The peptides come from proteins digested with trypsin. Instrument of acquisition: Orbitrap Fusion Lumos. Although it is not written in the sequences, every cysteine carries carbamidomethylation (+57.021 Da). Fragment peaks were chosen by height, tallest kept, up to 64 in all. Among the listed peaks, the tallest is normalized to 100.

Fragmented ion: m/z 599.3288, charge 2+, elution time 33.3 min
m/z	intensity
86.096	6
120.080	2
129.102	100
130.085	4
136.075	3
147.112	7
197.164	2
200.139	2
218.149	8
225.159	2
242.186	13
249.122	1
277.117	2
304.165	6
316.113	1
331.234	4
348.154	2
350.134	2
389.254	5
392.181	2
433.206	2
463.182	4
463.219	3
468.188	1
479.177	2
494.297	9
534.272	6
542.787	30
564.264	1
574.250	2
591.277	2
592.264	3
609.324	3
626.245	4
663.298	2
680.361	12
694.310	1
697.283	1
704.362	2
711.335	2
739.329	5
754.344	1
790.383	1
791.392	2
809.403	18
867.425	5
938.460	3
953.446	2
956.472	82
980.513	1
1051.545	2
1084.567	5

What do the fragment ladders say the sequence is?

The 2+ precursor ion, m/z 599.3288, has neutral mass 1196.643 Da.

Start at 19.018 (water plus a proton) and follow the y series from the C-terminus:
y1 147.112: +128.094 = K
y2 218.149: +71.037 = A
y3 331.234: +113.085 = L/I
y4 494.297: +163.063 = Y
y5 609.324: +115.027 = D
y6 680.361: +71.037 = A
y7 809.403: +129.042 = E
y8 956.472: +147.069 = F
y9 1084.567: +128.095 = K
How far from the last y ion to MH+? 113.08 = L/I

The b ions, taken from the N-terminus, build up from a proton (1.007):
b2 242.186: +241.179 = a gap that may be K + L/I (this step gives no order)
b3 389.254: +147.068 = F
b ion 704.362: +315.108 = a gap that may be E + W (this step gives no order)
b ion 867.425: +163.063 = Y
b ion 980.513: +113.088 = L/I
b ion 1051.545: +71.032 = A
From the last b ion to the whole peptide (MH+, less water): 128.09 = K

IKFEADYLAK matches; calculated mass 1196.644 Da. Note that the steps do not separate L from I.

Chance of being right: 99%
Identified fragments: 147.112: y1, 218.149: y2, 331.234: y3, 494.297: y4, 609.324: y5, 680.361: y6, 809.403: y7, 956.472: y8, 1084.567: y9, 542.787: y9 2+, 242.186: b2, 389.254: b3, 704.362: b6, 867.425: b7, 980.513: b8, 1051.545: b9, 129.102: y1-H2O, 130.085: y1-NH3, 200.139: y2-H2O, 791.392: y7-H2O, 938.460: y8-H2O, 534.272: y9-NH3 2+, 225.159: b2-NH3, 249.122: int(FE-CO), 277.117: int(FE), 316.113: int(EAD), 348.154: int(FEA), 350.134: int(ADY), 392.181: int(DYL), 463.182: int(FEAD), 463.219: int(ADYL), 479.177: int(EADY), 86.096: immonium L/I, 120.080: immonium F, 136.075: immonium Y